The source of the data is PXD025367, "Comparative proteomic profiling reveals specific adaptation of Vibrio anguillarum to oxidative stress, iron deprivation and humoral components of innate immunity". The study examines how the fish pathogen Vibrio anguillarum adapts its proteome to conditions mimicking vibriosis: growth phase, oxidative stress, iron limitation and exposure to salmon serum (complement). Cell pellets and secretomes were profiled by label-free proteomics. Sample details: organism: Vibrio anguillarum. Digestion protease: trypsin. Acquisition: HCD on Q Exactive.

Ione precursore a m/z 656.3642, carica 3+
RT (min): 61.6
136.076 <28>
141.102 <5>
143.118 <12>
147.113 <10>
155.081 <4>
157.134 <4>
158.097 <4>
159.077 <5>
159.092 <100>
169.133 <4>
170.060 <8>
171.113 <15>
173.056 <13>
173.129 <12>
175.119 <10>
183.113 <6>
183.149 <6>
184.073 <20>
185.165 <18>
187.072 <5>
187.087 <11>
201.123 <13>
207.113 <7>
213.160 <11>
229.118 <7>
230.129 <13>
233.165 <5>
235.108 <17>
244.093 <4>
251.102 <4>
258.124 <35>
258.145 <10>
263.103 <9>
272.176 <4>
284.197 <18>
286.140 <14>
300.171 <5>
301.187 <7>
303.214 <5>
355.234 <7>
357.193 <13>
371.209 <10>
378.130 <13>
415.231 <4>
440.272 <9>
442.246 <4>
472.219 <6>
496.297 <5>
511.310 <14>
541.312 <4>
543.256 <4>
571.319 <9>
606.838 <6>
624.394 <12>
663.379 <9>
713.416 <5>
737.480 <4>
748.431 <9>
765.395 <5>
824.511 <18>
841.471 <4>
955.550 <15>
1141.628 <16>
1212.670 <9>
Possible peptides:
1) DGLWAVLAWMSILAHRK (confidence 99%)
Monoisotopic mass: 1966.0611 Da | Precursor error: +4.9 ppm | Bond coverage: 15 of 16 | Neutral mass: 1966.071 Da | Stretches of unproven order: D1-G2
What each peak is:
136.076 <28> "none"
141.102 <5> "none"
143.118 <12> "internal GL-28"
147.113 <10> "y1"
155.081 <4> "none"
157.134 <4> "none"
158.097 <4> "none"
159.077 <5> "none"
159.092 <100> "immonium W"
169.133 <4> "none"
170.060 <8> "none"
171.113 <15> "internal GL"
173.056 <13> "b2"
173.129 <12> "internal SI-28"
175.119 <10> "none"
183.113 <6> "internal SI-18"
183.149 <6> "none"
184.073 <20> "none"
185.165 <18> "internal VL-28"
187.072 <5> "none"
187.087 <11> "none"
201.123 <13> "internal SI"
207.113 <7> "none"
213.160 <11> "internal VL"
229.118 <7> "none"
230.129 <13> "internal WA-28"
233.165 <5> "none"
235.108 <17> "none"
244.093 <4> "none"
251.102 <4> "none"
258.124 <35> "internal WA"
258.145 <10> "a3"
263.103 <9> "none"
272.176 <4> "internal LW-28"
284.197 <18> "internal AVL"
286.140 <14> "b3"
300.171 <5> "internal LW"
301.187 <7> "none"
303.214 <5> "y2"
355.234 <7> "internal AVLA"
357.193 <13> "internal GLW"
371.209 <10> "internal LWA"
378.130 <13> "none"
415.231 <4> "none"
440.272 <9> "y3"
442.246 <4> "none"
472.219 <6> "b4"
496.297 <5> "none"
511.310 <14> "y4"
541.312 <4> "none"
543.256 <4> "b5"
571.319 <9> "y9(2+)"
606.838 <6> "y10(2+)"
624.394 <12> "y5"
663.379 <9> "y11(2+)"
713.416 <5> "none"
737.480 <4> "y6"
748.431 <9> "y13(2+)"
765.395 <5> "none"
824.511 <18> "y7"
841.471 <4> "y14(2+)"
955.550 <15> "y8"
1141.628 <16> "y9"
1212.670 <9> "y10"